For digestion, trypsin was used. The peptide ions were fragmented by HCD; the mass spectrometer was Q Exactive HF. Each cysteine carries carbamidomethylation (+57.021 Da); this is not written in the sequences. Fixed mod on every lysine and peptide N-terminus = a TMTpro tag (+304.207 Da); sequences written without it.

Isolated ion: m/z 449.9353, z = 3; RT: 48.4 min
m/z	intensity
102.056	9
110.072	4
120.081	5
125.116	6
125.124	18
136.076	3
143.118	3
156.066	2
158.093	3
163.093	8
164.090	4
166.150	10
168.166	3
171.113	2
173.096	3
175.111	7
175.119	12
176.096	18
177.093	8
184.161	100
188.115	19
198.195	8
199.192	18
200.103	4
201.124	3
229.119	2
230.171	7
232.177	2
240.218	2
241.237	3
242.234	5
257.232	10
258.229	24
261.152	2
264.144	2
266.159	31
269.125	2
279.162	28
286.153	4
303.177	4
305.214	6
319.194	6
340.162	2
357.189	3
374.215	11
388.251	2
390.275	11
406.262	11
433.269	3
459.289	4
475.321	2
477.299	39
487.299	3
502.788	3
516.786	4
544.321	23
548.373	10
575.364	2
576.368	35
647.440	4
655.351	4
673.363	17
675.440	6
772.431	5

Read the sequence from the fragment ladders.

Precursor (3+) at m/z 449.9353: neutral mass 1346.784 Da.

The y-ion series, read from the C-terminus, with a start of 19.018 (water plus a proton):
y1 175.119: +156.101 = R
y2 303.177: +128.058 = Q
y3 374.215: +71.038 = A
y4 487.299: +113.084 = L/I
y5 544.321: +57.022 = G
y6 673.363: +129.042 = E
y7 772.431: +99.068 = V
Between the last y ion and the whole peptide (MH+): 575.36 = a stretch that the mass alone does not identify

For the b series, read from the N-terminus and start from a proton (1.007):
b1 406.262: +405.255 = T with the terminal +304.21
b2 477.299: +71.037 = A
b3 576.368: +99.069 = V
b4 675.440: +99.072 = V

The match is the peptide TAVVEGLAQR. Its calculated mass is 1346.784 Da. The steps do not tell L from I, so the letters chosen there are not shown by the ladders.

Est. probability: 0.99
Fragment annotation: 477.299 (b2); 576.368 (b3); 544.321 (y5); 673.363 (y6); 175.119 (y1); 406.262 (b1); 374.215 (y3); 548.373 (a3); 102.056 (imm(E)); 305.214 (whole tag); 675.440 (b4); 772.431 (y7); 303.177 (y2); 655.351 (y6-H2O); 647.440 (a4); 286.153 (y2-NH3); 459.289 (b2-H2O); 357.189 (y3-NH3); 487.299 (y4); 158.093 (y1-NH3)